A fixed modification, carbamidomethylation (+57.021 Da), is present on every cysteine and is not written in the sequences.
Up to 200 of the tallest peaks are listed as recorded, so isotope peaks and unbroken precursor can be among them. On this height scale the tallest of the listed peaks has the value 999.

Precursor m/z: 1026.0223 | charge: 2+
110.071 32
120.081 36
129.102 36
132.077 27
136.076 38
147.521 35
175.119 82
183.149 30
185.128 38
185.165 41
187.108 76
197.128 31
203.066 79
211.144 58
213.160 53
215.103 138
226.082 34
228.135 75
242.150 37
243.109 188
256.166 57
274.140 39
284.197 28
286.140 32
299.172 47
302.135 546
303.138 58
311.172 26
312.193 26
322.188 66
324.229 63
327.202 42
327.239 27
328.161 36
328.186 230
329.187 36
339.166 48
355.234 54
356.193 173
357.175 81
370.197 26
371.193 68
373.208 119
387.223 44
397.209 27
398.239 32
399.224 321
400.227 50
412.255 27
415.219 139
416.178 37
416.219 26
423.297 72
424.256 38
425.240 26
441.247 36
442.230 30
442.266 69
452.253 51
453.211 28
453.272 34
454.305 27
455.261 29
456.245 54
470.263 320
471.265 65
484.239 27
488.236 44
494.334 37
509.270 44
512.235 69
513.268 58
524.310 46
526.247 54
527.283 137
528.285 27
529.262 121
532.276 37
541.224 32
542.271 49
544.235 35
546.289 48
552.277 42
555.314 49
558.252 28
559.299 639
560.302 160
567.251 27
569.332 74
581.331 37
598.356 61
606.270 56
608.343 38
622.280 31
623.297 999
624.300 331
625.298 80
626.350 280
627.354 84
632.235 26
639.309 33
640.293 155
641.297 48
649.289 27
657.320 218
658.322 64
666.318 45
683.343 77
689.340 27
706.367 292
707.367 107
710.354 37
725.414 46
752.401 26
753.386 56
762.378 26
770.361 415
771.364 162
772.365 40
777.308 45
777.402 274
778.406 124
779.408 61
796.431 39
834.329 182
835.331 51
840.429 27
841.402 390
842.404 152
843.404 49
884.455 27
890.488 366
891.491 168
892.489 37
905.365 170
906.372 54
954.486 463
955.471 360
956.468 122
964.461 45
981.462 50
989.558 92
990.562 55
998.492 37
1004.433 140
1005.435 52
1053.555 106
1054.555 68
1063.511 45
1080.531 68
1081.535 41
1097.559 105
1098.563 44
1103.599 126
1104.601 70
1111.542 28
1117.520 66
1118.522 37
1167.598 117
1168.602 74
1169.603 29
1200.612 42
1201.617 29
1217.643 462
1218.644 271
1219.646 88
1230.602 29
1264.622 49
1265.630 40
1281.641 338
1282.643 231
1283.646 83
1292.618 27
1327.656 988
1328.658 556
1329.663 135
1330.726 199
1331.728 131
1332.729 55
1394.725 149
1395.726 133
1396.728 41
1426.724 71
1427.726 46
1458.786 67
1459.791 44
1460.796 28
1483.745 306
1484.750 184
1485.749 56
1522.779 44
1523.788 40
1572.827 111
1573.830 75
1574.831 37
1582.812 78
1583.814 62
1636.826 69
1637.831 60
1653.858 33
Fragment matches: 175.119 is y1 +R, 322.188 is y2 +F, 526.247 is y4 +GM[Oxidation], 623.297 is y5 +P, 770.361 is y6 +F, 841.402 is y7 +A, 954.486 is y8 +L, 1053.555 is y9 +V, 527.283 is y9 2+, 1167.598 is y10 +N, 1281.641 is y11 +N, 1394.725 is y12 +I, 1522.779 is y13 +Q, 1636.826 is y14 +N, 203.066 is b2 +SD, 302.135 is b3 +V, 415.219 is b4 +I, 529.262 is b5 +N, 657.320 is b6 +Q, 884.455 is b8 +IN, 998.492 is b9 +N, 1097.559 is b10 +V, 1582.812 is b15, 559.299 is y5-CH4SO, 606.270 is y5-NH3, 706.367 is y6-CH4SO, 777.402 is y7-CH4SO, 890.488 is y8-CH4SO, 989.558 is y9-CH4SO, 1103.599 is y10-CH4SO, 1217.643 is y11-CH4SO, 1264.622 is y11-NH3, 1330.726 is y12-CH4SO, 1458.786 is y13-CH4SO, 1572.827 is y14-CH4SO, 397.209 is b4-H2O, 512.235 is b5-NH3, 639.309 is b6-H2O, 640.293 is b6-NH3, 752.401 is b7-H2O, 981.462 is b9-NH3, 1080.531 is b10-NH3, 274.140 is a3, 387.223 is a4, 284.197 is VLA internal, 327.202 is VIN internal, 328.161 is NNV internal, 356.193 is INQ internal, 398.239 is NVLA internal, 441.247 is INNV internal, 442.230 is DVIN internal, 455.261 is VINQ internal, 120.081 is F immonium, 303.138 is b3 iso1, 416.219 is b4 iso1, 560.302 is y5-CH4SO iso1, 624.300 is y5 iso1, 641.297 is b6-NH3 iso1, 658.322 is b6 iso1, 707.367 is y6-CH4SO iso1, 771.364 is y6 iso1, 772.365 is y6 iso2, 778.406 is y7-CH4SO iso1, 779.408 is y7-CH4SO iso2, 842.404 is y7 iso1, 843.404 is y7 iso2, 891.491 is y8-CH4SO iso1, 892.489 is y8-CH4SO iso2, 990.562 is y9-CH4SO iso1, 1054.555 is y9 iso1, 1081.535 is b10-NH3 iso1, 1098.563 is b10 iso1, 1104.601 is y10-CH4SO iso1, 1168.602 is y10 iso1, 1169.603 is y10 iso2, 1218.644 is y11-CH4SO iso1, 1219.646 is y11-CH4SO iso2, 1265.630 is y11-NH3 iso1, 1282.643 is y11 iso1, 1283.646 is y11 iso2, 1331.728 is y12-CH4SO iso1, 1332.729 is y12-CH4SO iso2, 1395.726 is y12 iso1, 1396.728 is y12 iso2, 1459.791 is y13-CH4SO iso1, 1460.796 is y13-CH4SO iso2, 1523.788 is y13 iso1, 1573.830 is y14-CH4SO iso1, 1574.831 is y14-CH4SO iso2, 1583.814 is b15 iso1, 1637.831 is y14 iso1
Best hit: SDVINQINNVLAFPGM[Oxidation]FR (prob. 99%)
Modifications: oxidation on M16
Chemical formula: C91H143N25O27S
Calculated monoisotopic mass: 2050.0306 Da
Error: -0.3 ppm
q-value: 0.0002
Protein match: NAD-dependent malic enzyme (GQ588_06390, A0A857DG73)
Stretches of unproven order: S1-D2
Probably mixed in: DVLAAVGVPLIVAGCEDPEK [z=2] - 215.103 is b2, 328.186 is b3, 373.208 is y3, 399.224 is b4, 470.263 is b5, 488.236 is y4, 569.332 is b6, 626.350 is b7, 725.414 is b8, 777.308 is y6, 834.329 is y7, 905.365 is y8, 1004.433 is y9, 1117.520 is y10, 1230.602 is y11, 1327.656 is y12, 1426.724 is y13, 1483.745 is y14, 1653.858 is y16

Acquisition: Protein cleavage by trypsin. Spectra were acquired by HCD fragmentation; the instrument was Orbitrap Exploris 480.